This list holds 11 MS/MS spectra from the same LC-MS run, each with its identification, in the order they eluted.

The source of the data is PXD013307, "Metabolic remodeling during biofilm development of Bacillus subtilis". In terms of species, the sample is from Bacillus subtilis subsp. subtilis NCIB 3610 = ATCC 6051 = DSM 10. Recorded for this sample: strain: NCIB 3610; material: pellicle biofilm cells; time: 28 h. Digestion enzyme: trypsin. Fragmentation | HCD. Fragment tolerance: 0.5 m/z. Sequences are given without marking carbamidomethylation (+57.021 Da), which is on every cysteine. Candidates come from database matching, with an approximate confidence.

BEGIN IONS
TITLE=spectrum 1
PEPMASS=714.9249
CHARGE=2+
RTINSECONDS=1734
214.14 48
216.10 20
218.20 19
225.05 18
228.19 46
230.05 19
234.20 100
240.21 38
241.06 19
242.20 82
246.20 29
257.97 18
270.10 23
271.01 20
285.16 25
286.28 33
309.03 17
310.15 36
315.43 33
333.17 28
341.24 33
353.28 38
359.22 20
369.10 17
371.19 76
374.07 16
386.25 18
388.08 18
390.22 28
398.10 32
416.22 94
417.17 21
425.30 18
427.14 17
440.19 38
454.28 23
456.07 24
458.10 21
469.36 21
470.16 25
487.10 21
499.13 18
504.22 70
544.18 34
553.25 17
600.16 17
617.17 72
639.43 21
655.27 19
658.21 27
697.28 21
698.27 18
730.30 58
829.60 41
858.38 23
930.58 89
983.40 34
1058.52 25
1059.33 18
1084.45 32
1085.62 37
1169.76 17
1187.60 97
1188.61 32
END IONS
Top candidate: LKEQTVIINGVSK
Confidence: 99%
Modifications: none | From protein: Aspartate aminotransferase (aspB, P53001) | Taxon: Bacillus subtilis | Observed mass: 1427.835 Da
Ion assignments:
214.14: a2
216.10: y2-18
225.05: b2-17
234.20: y2
242.20: b2
333.17: y3
353.28: b3-18
371.19: b3
390.22: y4
499.13: b4
504.22: y5
600.16: b5
617.17: y6
730.30: y7
829.60: y8
930.58: y9
1058.52: y10
1059.33: y10 iso1
1187.60: y11
1188.61: y11 iso1

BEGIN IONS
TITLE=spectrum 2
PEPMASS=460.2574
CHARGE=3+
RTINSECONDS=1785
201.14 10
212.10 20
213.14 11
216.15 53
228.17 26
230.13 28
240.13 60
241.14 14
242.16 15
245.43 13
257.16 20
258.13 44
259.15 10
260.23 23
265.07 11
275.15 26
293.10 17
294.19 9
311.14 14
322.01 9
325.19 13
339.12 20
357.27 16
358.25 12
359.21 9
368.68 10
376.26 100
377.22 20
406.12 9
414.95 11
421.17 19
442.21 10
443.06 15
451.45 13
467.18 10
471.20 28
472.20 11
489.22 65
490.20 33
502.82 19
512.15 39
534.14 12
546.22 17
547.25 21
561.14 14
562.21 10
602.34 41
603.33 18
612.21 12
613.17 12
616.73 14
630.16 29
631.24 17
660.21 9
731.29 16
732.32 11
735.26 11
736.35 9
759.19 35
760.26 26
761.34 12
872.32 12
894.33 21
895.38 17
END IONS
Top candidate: EQVKYELLTQK
Confidence: 99%
Modifications: none | From protein: Foldase protein PrsA (prsA, P24327) | Taxon: Bacillus subtilis | Observed mass: 1377.750 Da
Ion assignments:
230.13: a2
240.13: b2-18
257.16: y2-18
258.13: b2
275.15: y2
339.12: b3-18
357.27: b3 or y6-18^2
376.26: y3
377.22: y3 iso1
467.18: b4-18
489.22: y4
512.15: y8^2
602.34: y5
603.33: y5 iso1
731.29: y6
894.33: y7

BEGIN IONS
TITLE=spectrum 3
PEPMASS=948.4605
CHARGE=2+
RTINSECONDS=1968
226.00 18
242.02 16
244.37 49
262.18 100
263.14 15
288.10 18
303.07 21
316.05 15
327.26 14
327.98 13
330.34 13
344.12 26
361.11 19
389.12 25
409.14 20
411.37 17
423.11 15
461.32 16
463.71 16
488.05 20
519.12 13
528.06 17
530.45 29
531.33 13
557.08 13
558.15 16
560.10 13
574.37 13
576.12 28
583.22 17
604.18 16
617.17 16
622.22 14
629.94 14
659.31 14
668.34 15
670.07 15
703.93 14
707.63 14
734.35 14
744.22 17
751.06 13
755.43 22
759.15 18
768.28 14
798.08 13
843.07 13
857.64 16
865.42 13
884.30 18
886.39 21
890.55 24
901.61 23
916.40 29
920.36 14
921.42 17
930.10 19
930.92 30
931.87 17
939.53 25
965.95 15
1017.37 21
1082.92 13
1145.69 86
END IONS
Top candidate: FNVNM[Oxidation]EPFQNENIRK
Confidence: 99%
Modifications: oxidation on M5 | From protein: Dipeptide-binding protein DppE (dppE, P26906) | Taxon: Bacillus subtilis | Observed mass: 1894.906 Da
Ion assignments:
244.37: b2-18
262.18: b2
344.12: b3-17
361.11: b3
530.45: y4
531.33: y4 iso1
604.18: b5-18
622.22: b5
659.31: y5
734.35: b6-17
755.43: y6-18
901.61: y7
939.53: prec-18^2
1145.69: y9

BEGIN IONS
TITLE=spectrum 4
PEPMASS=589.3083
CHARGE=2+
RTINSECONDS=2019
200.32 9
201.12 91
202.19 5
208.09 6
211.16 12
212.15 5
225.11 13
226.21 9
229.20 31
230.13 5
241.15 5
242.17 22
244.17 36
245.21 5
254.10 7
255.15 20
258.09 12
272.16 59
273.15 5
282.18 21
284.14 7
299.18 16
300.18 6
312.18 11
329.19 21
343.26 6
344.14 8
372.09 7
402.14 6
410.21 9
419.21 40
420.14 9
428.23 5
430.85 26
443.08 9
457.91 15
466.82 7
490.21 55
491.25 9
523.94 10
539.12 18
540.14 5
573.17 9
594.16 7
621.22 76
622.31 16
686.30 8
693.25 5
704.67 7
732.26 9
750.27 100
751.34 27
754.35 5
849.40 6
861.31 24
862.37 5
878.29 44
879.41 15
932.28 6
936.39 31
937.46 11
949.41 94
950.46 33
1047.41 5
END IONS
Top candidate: LQSYIDDVPK
Confidence: 90%
Modifications: none | From protein: Septation ring formation regulator EzrA (ezrA, O34894) | Taxon: Bacillus subtilis | Observed mass: 1176.602 Da
Ion assignments:
225.11: b2-17
242.17: b2
244.17: y2
312.18: b3-17
329.19: b3
343.26: y3
344.14: y6^2
523.94: y9-18^2
573.17: y5
686.30: y6
849.40: y7
936.39: y8
937.46: y8 iso1
1047.41: y9-17

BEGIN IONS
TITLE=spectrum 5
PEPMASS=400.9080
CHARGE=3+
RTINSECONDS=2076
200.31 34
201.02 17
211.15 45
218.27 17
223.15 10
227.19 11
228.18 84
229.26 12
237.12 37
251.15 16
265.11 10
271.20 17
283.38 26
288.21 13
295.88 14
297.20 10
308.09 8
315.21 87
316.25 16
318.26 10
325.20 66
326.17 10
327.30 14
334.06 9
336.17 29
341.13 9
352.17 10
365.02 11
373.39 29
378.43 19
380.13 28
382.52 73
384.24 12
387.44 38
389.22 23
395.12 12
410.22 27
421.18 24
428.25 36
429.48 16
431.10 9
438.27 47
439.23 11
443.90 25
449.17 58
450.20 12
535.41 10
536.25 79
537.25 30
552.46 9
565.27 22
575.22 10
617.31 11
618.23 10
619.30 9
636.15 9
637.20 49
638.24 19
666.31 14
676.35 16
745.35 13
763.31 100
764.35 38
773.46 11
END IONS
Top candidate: PINIPTHLPAK
Confidence: 99%
Modifications: none | From protein: Homoserine O-acetyltransferase (metAA, P54167) | Taxon: Bacillus subtilis | Observed mass: 1199.702 Da
Ion assignments:
211.15: b2
218.27: y2
283.38: y5^2
297.20: a3 or y3-18
315.21: y3
325.20: b3
382.52: y7^2
387.44: b7^2
428.25: y4
438.27: b4
439.23: b4 iso1
443.90: b8^2
535.41: b5
552.46: y10^2
565.27: y5
666.31: y6
763.31: y7
764.35: y7 iso1
773.46: b7

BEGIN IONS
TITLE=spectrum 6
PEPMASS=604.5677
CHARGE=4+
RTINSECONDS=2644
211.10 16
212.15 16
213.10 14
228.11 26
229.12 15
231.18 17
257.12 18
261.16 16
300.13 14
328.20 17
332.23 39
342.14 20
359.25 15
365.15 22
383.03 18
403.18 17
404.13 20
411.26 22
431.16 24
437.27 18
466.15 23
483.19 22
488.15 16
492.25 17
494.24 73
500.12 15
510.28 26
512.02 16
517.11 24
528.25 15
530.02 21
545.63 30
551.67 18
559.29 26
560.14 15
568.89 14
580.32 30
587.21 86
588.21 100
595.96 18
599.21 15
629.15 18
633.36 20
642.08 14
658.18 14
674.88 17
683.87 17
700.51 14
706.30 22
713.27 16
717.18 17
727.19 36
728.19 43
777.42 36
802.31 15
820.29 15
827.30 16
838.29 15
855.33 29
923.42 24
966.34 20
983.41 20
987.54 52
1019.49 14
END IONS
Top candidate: LNTVVHAVQGVGASVQQFNTSMK
Confidence: 99%
Modifications: none | From protein: UPF0478 protein YtxG (ytxG, P40779) | Taxon: Bacillus subtilis | Observed mass: 2414.242 Da
Ion assignments:
211.10: b2-17
228.11: b2
365.15: y3
466.15: y4
492.25: y8^2
510.28: b5-17 or b10^2
580.32: y5
588.21: b12^2
727.19: y6 or y14^2
838.29: y7-17
855.33: y7
983.41: y8
1019.49: b10

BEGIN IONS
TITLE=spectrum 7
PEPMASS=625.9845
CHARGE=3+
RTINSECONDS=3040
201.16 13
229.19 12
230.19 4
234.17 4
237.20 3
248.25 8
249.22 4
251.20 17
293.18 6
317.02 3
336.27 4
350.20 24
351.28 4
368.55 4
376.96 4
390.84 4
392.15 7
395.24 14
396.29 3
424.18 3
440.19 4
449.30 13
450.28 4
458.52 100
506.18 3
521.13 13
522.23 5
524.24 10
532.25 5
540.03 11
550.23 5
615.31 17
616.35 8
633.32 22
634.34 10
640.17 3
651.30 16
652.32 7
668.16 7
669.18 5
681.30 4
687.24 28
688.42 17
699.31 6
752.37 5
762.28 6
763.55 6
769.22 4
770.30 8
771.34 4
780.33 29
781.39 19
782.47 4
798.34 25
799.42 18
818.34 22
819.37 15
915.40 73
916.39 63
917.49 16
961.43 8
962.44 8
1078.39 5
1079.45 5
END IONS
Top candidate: LHVVTTFYPMYEFTK
Confidence: 99%
Modifications: none | From protein: High-affinity zinc uptake system protein ZnuA (znuA, O34966) | Taxon: Bacillus subtilis | Observed mass: 1874.932 Da
Ion assignments:
248.25: y2
251.20: b2
350.20: b3
351.28: b3 iso1
395.24: y3
396.29: y3 iso1
449.30: b4
450.28: b4 iso1
458.52: y7^2
524.24: y4
540.03: y8^2
550.23: b5
633.32: b6-18
634.34: b6-18 iso1
651.30: b6
652.32: b6 iso1
687.24: y5
798.34: b7
818.34: y6
819.37: y6 iso1
915.40: y7
961.43: b8
1078.39: y8

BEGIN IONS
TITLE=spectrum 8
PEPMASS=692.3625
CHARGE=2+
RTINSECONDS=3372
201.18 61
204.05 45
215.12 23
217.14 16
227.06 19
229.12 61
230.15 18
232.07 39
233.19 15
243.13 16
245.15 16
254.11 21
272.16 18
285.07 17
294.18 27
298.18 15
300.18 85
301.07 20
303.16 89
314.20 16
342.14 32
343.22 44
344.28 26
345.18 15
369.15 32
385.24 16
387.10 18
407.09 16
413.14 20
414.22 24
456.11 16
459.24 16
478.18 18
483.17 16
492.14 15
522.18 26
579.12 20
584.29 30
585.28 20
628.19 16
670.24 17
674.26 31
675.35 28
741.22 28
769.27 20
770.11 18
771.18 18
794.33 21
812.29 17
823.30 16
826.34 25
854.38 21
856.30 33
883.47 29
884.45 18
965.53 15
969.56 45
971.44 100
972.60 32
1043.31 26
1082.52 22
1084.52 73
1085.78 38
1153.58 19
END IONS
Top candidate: ADILDSTNFLFK
Confidence: 99%
Modifications: none | From protein: ATP-dependent helicase/nuclease subunit A (addA, P23478) | Taxon: Bacillus subtilis | Observed mass: 1382.710 Da
Ion assignments:
272.16: a3
294.18: y2
300.18: b3
385.24: a4 or y6^2
407.09: y3
413.14: b4
769.27: y6
812.29: b8-18
856.30: y7
971.44: y8
972.60: y8 iso1
1084.52: y9

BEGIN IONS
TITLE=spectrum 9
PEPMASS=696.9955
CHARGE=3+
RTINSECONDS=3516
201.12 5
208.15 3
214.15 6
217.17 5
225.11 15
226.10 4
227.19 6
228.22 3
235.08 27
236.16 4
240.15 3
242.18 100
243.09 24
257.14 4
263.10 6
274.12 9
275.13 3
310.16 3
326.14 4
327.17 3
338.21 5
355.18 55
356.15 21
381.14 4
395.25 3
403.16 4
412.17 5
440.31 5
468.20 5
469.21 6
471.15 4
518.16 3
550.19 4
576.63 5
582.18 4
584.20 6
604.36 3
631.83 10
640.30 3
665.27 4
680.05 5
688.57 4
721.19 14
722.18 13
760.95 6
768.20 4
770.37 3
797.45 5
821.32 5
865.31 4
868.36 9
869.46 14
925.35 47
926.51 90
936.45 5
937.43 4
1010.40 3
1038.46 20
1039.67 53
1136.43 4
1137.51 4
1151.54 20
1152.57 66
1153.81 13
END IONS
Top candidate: DFSEQQFASLAEAFHFSK
Confidence: 90%
Modifications: none | From protein: Putative ABC transporter ATP-binding protein AlbC (albC, P71009) | Taxon: Bacillus subtilis | Observed mass: 2087.965 Da
Ion assignments:
235.08: a2
263.10: b2
381.14: y3
518.16: y4
665.27: y5
925.35: a8

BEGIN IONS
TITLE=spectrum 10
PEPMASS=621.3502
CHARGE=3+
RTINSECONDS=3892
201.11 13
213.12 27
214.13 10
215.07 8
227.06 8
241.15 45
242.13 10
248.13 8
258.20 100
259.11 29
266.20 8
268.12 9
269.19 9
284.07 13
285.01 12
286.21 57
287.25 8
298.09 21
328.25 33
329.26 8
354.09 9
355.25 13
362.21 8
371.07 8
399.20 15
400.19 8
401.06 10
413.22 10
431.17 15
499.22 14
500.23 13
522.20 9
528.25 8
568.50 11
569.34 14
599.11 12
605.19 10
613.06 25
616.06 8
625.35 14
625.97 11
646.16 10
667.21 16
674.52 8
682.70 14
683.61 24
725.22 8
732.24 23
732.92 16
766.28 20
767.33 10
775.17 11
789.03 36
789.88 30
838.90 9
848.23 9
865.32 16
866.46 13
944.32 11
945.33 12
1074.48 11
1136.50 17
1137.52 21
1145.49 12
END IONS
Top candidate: WVLVDLGDVVVHVFHK
Confidence: 99%
Modifications: none | From protein: Ribosomal silencing factor RsfS (rsfS, P54457) | Taxon: Bacillus subtilis | Observed mass: 1861.029 Da
Ion assignments:
258.20: a2
268.12: b2-18
284.07: y2
286.21: b2
371.07: a3
399.20: b3
431.17: y3
499.22: b9^2
613.06: b5
625.35: y11^2
667.21: y5
682.70: y12^2
732.24: y13^2
766.28: y6
767.33: y6 iso1
789.03: y14^2
838.90: y15^2
865.32: y7
1136.50: y10

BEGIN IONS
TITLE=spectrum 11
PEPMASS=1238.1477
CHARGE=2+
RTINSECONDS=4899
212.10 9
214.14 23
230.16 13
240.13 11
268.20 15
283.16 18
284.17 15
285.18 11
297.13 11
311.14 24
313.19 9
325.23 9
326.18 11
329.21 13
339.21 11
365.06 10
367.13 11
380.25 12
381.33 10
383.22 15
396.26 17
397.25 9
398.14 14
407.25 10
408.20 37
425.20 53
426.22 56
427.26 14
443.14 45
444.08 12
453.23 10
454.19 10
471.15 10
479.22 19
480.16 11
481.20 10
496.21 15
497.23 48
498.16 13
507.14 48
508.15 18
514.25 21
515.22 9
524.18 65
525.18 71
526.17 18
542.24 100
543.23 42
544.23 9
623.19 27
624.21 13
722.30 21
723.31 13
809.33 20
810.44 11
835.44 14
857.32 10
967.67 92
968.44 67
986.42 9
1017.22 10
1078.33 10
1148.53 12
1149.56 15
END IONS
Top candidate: AGTVNVPGIGAFTAAAELIVSEMEK
Confidence: 90%
Modifications: none | From protein: Putative cysteine desulfurase NifS (nifS, P38033) | Taxon: Bacillus subtilis | Observed mass: 2474.281 Da
Ion assignments:
212.10: b3-18
230.16: b3
311.14: b4-18
329.21: b4
407.25: y3
425.20: b5-18
426.22: b5-17
427.26: b5-17 iso1
443.14: b5
444.08: b5 iso1
514.25: a6
524.18: b6-18
525.18: b6-17
526.17: b6-17 iso1
542.24: b6
543.23: b6 iso1
623.19: y5
624.21: y5 iso1
722.30: y6
723.31: y6 iso1
809.33: b9
810.44: b9 iso1
835.44: y7
967.67: y19^2
1017.22: y20^2
1148.53: y10